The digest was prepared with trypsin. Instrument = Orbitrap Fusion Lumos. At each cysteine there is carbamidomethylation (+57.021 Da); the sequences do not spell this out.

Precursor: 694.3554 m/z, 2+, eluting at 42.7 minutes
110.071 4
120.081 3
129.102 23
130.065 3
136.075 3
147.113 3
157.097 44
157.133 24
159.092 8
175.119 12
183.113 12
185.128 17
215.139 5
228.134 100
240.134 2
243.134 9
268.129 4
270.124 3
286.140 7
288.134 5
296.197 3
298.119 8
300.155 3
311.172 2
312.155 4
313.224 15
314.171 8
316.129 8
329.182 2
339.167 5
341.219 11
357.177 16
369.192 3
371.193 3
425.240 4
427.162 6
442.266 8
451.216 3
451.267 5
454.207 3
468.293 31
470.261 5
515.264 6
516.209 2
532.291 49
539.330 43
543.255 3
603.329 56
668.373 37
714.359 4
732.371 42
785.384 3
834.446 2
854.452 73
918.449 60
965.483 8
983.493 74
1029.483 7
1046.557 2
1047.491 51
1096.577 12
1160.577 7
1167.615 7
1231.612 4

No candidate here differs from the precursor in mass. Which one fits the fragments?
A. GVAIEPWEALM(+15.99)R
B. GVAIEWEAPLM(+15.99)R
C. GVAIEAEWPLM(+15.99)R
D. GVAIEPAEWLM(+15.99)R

Choice B, GVAIEWEAPLM(+15.99)R.

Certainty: 99%
Ion assignments: a2 = 129.102; b2 = 157.097; int(AI-CO) = 157.133; immonium W = 159.092; y1 = 175.119; int(AI) = 185.128; int(IE-CO) = 215.139; b3 = 228.134; int(IE) = 243.134; int(EW-CO) = 288.134; int(EW-H2O) = 298.119; a4 = 313.224; int(AIE) = 314.171; int(EW) = 316.129; b4 = 341.219; a5 = 442.266; y7-NH3 2+ = 451.216; y4-CH4SO = 468.293; b5 = 470.261; y4-NH3 = 515.264; int(EWEA) = 516.209; y4 = 532.291; y5-CH4SO = 539.330; y5 = 603.329; y6-CH4SO = 668.373; y6-H2O = 714.359; y6 = 732.371; b7 = 785.384; y7-CH4SO = 854.452; y7 = 918.449; y8-CH4SO = 983.493; y8-H2O = 1029.483; y8 = 1047.491; y9-CH4SO = 1096.577; y9 = 1160.577; y10-CH4SO = 1167.615; y10 = 1231.612